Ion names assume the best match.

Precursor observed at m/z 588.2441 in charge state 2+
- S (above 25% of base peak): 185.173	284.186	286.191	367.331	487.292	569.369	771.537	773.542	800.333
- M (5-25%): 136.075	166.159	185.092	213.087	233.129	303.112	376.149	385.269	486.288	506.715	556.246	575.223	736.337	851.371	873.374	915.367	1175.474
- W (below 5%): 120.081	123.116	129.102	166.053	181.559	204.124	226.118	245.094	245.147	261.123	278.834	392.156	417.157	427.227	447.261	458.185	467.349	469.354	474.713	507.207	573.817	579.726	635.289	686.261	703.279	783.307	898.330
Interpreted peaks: 136.075 (immonium Y); 166.053 (y1); 233.129 (a2); 261.123 (b2); 303.112 (y2); 376.149 (b3); 392.156 (y7-NH3^2); 417.157 (y3); 458.185 (y8^2); 474.713 (y9-CH4SO^2); 506.715 (y9^2); 556.246 (parent-CH4SO^2); 575.223 (y5); 579.726 (parent-NH3^2); 635.289 (internal PQSANH); 686.261 (y6-NH3); 703.279 (y6); 736.337 (y7-CH4SO); 783.307 (y7-NH3); 800.333 (y7); 873.374 (b8); 898.330 (y8-NH3); 915.367 (y8); 1175.474 (parent)
Candidate: YPDPQSANHM[Oxidation], high
Modified residues: oxidation on M10 | Chemical formula: C49H70N14O18S | Monoisotopic mass: 1174.4713 Da | Explained intensity: 28% | Cleavages seen: 8 of 9 | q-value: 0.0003 | Protein: Nuclear valosin-containing protein-like (NVL, O15381) | Observed mass: 1174.474 Da | Order taken from the database: S6-A7

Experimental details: Sample: Homo sapiens. Recorded for this sample: strain: C1R.B*35:01; material: B-lymphoblastoid cells; genotype: transfected with HLA-B*35:01; treatment: uninfected; extract: HLA class I peptides immunopurified with W6/32 antibody; fraction: pool 8. Digestion: none; peptides measured without protease treatment. Analysis was carried out on Q Exactive.